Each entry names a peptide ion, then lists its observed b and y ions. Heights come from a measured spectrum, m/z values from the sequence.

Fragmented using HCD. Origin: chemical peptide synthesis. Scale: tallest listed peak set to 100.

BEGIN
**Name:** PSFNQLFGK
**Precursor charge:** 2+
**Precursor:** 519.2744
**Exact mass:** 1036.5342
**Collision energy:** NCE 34
Peak m/z  int (%)   Ion
147.113   99        y(1)
185.092   74        b(2)
204.134   87        y(2)
332.160   12        b(3)
351.203   69        y(3)
464.287   28        y(4)
574.262   26        b(5)
592.345   30        y(5)
706.388   41        y(6)
853.457   67        y(7)
940.489   100       y(8)
END

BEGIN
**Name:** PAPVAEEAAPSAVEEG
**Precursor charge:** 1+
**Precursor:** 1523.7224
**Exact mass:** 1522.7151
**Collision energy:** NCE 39
Peak m/z  int (%)   Ion
169.097   100       b(2)
205.082   4         y(2)
266.150   61        b(3)
365.218   67        b(4)
436.255   40        b(5)
565.298   27        b(6)
688.315   9         y(7)
694.341   26        b(7)
765.378   19        b(8)
END

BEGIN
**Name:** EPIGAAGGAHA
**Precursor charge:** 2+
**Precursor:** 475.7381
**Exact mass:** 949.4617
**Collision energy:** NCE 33
Peak m/z  int (%)   Ion
227.114   52        y(2)
242.119   2         y(6)^2
298.151   10        y(3)
355.172   8         y(4)
362.690   3         y(9)^2
411.217   10        y(10)^2
412.194   45        y(5)
483.231   73        y(6)
554.268   26        y(7)
611.290   100       y(8)
724.362   25        b(9)
724.374   25        y(9)
END

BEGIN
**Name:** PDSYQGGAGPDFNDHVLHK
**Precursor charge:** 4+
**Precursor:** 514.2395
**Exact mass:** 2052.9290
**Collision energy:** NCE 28
Peak m/z  int (%)   Ion
147.113   13        y(1)
213.087   19        b(2)
284.172   15        y(2)
300.119   17        b(3)
397.256   11        y(3)
407.872   40        y(10)^3
426.879   24        y(11)^3
450.558   4         y(12)^3
463.182   28        b(4)
496.324   4         y(4)
505.264   23        y(8)^2
562.778   29        y(9)^2
591.241   8         b(5)
611.304   83        y(10)^2
639.815   100       y(11)^2
675.333   30        y(12)^2
703.844   18        y(13)^2
705.284   22        b(7)
732.355   47        y(14)^2
748.410   5         y(6)
862.453   8         y(7)
1009.521  6         y(8)
1124.548  5         y(9)
END

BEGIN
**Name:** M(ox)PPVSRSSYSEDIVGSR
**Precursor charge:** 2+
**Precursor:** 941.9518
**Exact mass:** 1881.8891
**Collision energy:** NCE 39
Peak m/z  int (%)   Ion
175.119   68        y(1)
319.172   23        y(3)
531.325   100       y(5)
868.434   66        y(16)^2
1108.509  33        b(10)
1112.522  32        y(10)
1199.554  32        y(11)
1352.579  21        b(12)
1621.753  53        b(15)
END

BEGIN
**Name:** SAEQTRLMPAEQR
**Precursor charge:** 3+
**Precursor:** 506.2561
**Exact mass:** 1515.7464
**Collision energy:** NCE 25
Peak m/z  int (%)   Ion
159.076   19        b(2)
175.119   1         y(1)
288.119   4         b(3)
300.659   39        y(5)^2
303.178   6         y(2)
337.167   11        b(6)^2
366.179   2         y(6)^2
393.709   13        b(7)^2
416.178   1         b(4)
432.220   4         y(3)
459.229   7         b(8)^2
500.771   4         y(8)^2
503.257   7         y(4)
507.755   1         b(9)^2
551.295   18        y(9)^2
600.310   100       y(5)
615.325   32        y(10)^2
671.825   2         b(12)^2
673.326   9         b(6)
679.846   99        y(11)^2
715.364   10        y(12)^2
731.350   5         y(6)
786.410   29        b(7)
844.435   2         y(7)
917.451   17        b(8)
END